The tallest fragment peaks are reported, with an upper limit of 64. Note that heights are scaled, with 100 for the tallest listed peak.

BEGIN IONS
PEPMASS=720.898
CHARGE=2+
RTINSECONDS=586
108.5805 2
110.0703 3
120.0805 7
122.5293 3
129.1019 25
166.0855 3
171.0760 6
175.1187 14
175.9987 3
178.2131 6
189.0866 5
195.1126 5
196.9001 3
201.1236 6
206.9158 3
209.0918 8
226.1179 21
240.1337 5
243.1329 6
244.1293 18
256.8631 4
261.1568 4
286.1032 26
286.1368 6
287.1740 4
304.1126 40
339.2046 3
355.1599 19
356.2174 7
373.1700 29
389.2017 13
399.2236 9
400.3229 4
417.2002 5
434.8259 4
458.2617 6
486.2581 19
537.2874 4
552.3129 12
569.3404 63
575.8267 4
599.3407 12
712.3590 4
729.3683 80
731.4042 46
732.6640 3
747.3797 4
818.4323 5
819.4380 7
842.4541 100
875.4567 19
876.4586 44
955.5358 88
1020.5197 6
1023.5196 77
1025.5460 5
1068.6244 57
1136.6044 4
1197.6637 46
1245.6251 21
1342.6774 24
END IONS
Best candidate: DKELLIC[+57.0215]PPVTR, probability 0.99
Backbone bonds with an ion: 7 of 11 | Observed mass: 1439.781 Da | Order taken from the database: D1-K2, P8-T11
Interpreted peaks:
m/z 175.1187: y1
m/z 569.3404: y5
m/z 729.3683: y6
m/z 842.4541: y7
m/z 955.5358: y8
m/z 1068.6244: y9
m/z 1197.6637: y10
m/z 244.1293: b2
m/z 373.1700: b3
m/z 486.2581: b4
m/z 599.3407: b5
m/z 552.3129: y5-NH3
m/z 226.1179: b2-H2O
m/z 355.1599: b3-H2O
m/z 458.2617: a4
m/z 195.1126: internal PP
m/z 201.1236: internal VT
m/z 243.1329: internal EL
m/z 356.2174: internal ELL

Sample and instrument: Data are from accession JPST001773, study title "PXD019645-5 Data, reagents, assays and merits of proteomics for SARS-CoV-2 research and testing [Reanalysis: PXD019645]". Proteolysis: trypsin. Note that the instrument was Orbitrap Fusion Lumos.